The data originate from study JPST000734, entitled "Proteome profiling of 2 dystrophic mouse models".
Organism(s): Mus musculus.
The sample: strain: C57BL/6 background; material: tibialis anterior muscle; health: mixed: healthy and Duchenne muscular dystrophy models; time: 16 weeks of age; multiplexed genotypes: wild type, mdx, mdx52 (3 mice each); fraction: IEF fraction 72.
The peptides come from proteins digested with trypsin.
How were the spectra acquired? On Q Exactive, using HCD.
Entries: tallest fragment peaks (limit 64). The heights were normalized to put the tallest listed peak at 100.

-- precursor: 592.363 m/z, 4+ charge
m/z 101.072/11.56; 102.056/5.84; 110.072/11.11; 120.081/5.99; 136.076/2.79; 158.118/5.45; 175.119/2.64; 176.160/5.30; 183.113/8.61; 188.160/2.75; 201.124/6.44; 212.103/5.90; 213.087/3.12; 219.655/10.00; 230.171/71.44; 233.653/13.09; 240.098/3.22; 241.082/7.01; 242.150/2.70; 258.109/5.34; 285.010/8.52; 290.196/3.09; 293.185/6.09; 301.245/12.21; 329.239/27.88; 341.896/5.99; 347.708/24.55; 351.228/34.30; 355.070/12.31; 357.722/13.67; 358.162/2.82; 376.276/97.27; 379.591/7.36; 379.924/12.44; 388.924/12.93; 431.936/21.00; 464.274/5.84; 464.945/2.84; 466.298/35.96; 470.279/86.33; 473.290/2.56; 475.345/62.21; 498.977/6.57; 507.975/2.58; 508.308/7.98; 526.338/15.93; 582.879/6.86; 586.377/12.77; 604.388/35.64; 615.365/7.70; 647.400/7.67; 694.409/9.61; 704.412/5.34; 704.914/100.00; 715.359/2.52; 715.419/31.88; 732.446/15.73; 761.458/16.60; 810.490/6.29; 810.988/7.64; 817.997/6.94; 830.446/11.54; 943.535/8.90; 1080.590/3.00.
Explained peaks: 101.072 -> immonium Q, 102.056 -> immonium E, 110.072 -> immonium H, 230.171 -> intact tag, 233.653 -> b2++, 240.098 -> int. QE-H2O, 242.150 -> int. LQ, 258.109 -> int. QE, 290.196 -> b3++, 301.245 -> a1+, 329.239 -> b1+, 347.708 -> b4++, 351.228 -> b5+++, 357.722 -> y4-H2O++, 358.162 -> int. LED, 376.276 -> y1+, 388.924 -> b6+++, 431.936 -> b7+++, 466.298 -> b2+, 470.279 -> b8+++, 473.290 -> int. DK[TMT6plex], 475.345 -> y2+, 507.975 -> b9+++, 526.338 -> b5++, 582.879 -> b6++, 586.377 -> y3-H2O+, 604.388 -> y3+, 647.400 -> b7++, 694.409 -> b4+, 704.914 -> b8++, 715.419 -> y4-NH3+, 732.446 -> y4+, 761.458 -> b9++, 817.997 -> b10++
Proposed sequence: [TMT6plex]-VHIDK[TMT6plex]LEDILQEVK[TMT6plex] (almost certain)
PTMs: a TMT 6/10/11-plex tag on the N-terminus, a TMT 6/10/11-plex tag on K5 and a TMT 6/10/11-plex tag on K14
Elemental formula: C99[13C]12H187N22[15N]3O30
Calculated mass: 2365.4189 Da
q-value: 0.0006
From protein: Isoform 3 of Kinesin-like protein KIF1B (Kif1b, Q60575-3)
Taxon: Mus musculus
Measured neutral mass: 2365.423 Da